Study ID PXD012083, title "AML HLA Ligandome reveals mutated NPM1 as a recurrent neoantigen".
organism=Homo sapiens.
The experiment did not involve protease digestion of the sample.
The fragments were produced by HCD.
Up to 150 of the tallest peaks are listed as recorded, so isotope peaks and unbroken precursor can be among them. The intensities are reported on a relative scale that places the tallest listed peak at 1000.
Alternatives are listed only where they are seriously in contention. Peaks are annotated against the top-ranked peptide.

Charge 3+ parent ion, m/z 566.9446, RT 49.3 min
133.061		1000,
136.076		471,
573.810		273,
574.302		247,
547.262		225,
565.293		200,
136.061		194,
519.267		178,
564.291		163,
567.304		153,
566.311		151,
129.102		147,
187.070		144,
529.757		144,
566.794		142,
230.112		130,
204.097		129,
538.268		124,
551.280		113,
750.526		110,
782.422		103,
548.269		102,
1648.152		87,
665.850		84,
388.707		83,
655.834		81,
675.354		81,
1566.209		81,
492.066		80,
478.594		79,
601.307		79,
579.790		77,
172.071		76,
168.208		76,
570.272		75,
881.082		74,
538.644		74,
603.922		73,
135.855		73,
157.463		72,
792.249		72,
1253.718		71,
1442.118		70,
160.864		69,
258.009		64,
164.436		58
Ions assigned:
mz,ion
133.061,y1 +N
204.097,y2 +A
547.262,b5
675.354,b6 +K
388.707,b7^2 +T
538.268,b10^2 +QNG
187.070,y2-17
529.757,b10-17^2
519.267,a5
172.071,int(NG)
230.112,int(TQ)
136.076,Imm-Y
548.269,b5+i
Peptide matches: {"RDFGAKTQNGVYSAAN": "90%"}
Mods: none | Chemical formula: C72H111N23O25 | Monoisotopic mass: 1697.8121 Da | Cleavages seen: 6 of 15 | Protein match: Probable ATP-dependent RNA helicase DDX5 (DDX5, P17844) | Residues: 524-539 | Protein's organism: Homo sapiens | Precursor neutral mass: 1697.812 Da | Order not shown by the fragments: R1-A5, Q8-G10, V11-A14